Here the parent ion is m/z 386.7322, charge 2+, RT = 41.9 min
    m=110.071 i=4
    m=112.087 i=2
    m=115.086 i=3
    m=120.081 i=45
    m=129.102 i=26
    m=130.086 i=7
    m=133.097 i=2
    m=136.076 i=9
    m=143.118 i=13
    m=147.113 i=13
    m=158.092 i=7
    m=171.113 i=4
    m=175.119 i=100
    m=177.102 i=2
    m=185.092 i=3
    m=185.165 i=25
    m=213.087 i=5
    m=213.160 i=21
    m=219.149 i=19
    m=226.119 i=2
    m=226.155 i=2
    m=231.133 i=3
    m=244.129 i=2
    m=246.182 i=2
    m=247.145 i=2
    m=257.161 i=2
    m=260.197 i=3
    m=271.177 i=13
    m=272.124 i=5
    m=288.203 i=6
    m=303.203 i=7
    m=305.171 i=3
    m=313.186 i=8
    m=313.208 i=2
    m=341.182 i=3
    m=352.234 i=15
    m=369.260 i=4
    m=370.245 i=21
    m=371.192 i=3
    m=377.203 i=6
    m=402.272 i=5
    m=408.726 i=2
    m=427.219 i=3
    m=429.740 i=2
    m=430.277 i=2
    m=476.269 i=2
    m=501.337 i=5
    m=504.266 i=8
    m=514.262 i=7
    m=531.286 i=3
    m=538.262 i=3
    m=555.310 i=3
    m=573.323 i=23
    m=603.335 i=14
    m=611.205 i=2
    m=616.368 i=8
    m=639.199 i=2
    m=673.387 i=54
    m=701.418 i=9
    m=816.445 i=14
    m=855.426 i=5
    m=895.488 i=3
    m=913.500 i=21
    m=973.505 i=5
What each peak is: {"y1 +K": 147.113, "y2 +V": 246.182, "y3 +G": 303.203, "y4 +V": 402.272, "y5 +V": 501.337, "y6 +D": 616.368, "y7 +G": 673.387, "b3 +VGD": 272.124, "b4 +V": 371.192, "y1-17": 130.086, "a2": 129.102, "a3": 244.129}
Candidate: VGDVVGVK
Certainty: almost certain
PTMs: none; Formula: C34H61N9O11; Calculated monoisotopic mass: 771.4491 Da; Backbone bonds with an ion: 7 of 7; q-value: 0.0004; Observed mass: 771.450 Da

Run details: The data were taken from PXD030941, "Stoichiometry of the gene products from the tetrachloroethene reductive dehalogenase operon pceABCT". For digestion, trypsin was used. The mass spectrometer was Orbitrap Exploris 480.